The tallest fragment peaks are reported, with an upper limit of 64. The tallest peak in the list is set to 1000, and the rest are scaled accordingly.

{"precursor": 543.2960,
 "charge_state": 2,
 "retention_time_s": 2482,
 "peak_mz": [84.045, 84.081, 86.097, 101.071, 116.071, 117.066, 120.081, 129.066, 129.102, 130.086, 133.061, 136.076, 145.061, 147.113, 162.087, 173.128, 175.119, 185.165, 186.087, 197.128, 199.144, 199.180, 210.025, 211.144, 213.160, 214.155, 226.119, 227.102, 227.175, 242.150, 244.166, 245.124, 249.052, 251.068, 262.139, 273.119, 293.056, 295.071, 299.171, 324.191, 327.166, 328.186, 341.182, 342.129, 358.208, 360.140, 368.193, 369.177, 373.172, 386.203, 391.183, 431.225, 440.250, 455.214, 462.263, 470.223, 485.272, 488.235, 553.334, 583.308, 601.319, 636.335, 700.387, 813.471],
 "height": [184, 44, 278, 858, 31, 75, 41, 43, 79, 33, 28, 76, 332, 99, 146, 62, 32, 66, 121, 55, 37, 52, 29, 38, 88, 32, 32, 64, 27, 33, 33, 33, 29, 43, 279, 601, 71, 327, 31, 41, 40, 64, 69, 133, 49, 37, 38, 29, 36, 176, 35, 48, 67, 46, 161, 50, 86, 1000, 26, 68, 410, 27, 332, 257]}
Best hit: SGQLVLPEDK (99%)
Modified residues: none
Elemental formula: C47H80N12O17
Theoretical neutral mass: 1084.5764 Da
Mass error: +0.9 ppm
Bond coverage: 8 of 9
Observed mass: 1084.577 Da
Order taken from the database: S1-G2
Peak labels:
y1: 147.113
y2: 262.139
y3: 391.183
y4: 488.235
y5: 601.319
y6: 700.387
y7: 813.471
b2: 145.061
b3: 273.119
b4: 386.203
b5: 485.272
y1-18: 129.102
y1-17: 130.086
y3-18: 373.172
y4-18: 470.223
y5-18: 583.308
y8-18^2: 462.263
b4-18: 368.193
b4-17: 369.177
a2: 117.066
a3: 245.124
a4: 358.208
internal LV-28: 185.165
internal GQ: 186.087
internal LP: 211.144
internal LV: 213.160
internal QL-28: 214.155
internal PE: 227.102
internal QL: 242.150
internal GQL: 299.171
internal PED: 342.129
internal LPED: 455.214
E-18 immonium: 84.045
K-17 immonium: 84.081
L/I immonium: 86.097
Q immonium: 101.071

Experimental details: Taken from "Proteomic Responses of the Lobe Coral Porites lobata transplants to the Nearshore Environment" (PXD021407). Source species: Porites lobata. Sample details: material: coral fragment; extract: host S9 post-mitochondrial protein fraction, tryptic digest. Digestion enzyme: trypsin. Peptides were fragmented with HCD and the spectra were recorded on Q Exactive.